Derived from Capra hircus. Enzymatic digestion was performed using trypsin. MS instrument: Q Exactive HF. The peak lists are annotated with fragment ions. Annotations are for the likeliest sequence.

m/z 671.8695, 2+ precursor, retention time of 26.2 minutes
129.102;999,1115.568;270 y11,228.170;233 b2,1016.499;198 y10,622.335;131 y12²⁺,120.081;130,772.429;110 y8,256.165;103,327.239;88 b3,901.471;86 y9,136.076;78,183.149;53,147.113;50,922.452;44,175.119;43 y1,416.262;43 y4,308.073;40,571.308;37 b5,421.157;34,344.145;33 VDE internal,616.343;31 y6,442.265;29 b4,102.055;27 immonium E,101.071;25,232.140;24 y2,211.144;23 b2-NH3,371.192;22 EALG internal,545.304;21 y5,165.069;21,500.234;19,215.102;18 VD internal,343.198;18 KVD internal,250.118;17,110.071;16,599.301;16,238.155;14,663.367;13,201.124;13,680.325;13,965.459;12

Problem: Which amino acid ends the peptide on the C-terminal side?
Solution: Arginine (R).

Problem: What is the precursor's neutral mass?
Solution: The m/z less the proton mass (1.00728), all multiplied by 2, is 1341.724 Da.

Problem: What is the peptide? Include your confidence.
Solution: VKVDEVGAEALGR
ID confidence: 99%